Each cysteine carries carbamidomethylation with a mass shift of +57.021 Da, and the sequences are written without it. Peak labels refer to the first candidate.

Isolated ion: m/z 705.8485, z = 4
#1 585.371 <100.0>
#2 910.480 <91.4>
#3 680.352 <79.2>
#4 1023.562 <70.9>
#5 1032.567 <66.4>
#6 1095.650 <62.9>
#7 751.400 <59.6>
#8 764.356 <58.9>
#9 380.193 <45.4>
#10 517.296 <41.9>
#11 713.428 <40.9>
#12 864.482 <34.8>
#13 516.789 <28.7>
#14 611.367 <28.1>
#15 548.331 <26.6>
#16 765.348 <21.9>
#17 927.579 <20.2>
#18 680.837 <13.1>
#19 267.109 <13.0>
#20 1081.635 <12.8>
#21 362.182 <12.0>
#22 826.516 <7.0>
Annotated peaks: 517.296: y4 | 680.352: y5 +Y | 751.400: y6 +A | 864.482: y7 +L | 1032.567: y9 +PA | 516.789: y9^2 | 267.109: b2 +HE | 380.193: b3 +I | 764.356: b7 | 362.182: b3-18
Best hit: HEIPTADYQNFTEIEPALAYLQEK
Assignment confidence: 0.90
Formula: C128H190N30O42
Precursor error: -0.2 ppm
Organism: Pseudomonas putida
Precursor neutral mass: 2819.365 Da
Order taken from the database: H1-E2, P4-D7, Y8-E15, P16-A17, L21-K24
Likely also present: MRLPLPSDLPATLQPLVTR, 3+, precursor 706.74. Ions: 585.371: y5 | 611.367: b5 | 713.428: y6 | 826.516: y7 | 910.480: b8 | 1023.562: b9 | 1095.650: y10

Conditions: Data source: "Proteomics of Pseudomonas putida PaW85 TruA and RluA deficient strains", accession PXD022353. Sample origin: Pseudomonas putida KT2440. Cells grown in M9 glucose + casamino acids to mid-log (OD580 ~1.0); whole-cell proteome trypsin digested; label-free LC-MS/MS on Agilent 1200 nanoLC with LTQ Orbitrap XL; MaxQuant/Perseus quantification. Conditions of this sample: strain: PaW85 (KT2440 isogenic); material: whole cells; genotype: rluA deletion; medium: M9 glucose + casamino acids; time: mid-log phase. Enzyme used for proteolysis: trypsin. Measurements were performed with LTQ Orbitrap XL as the instrument.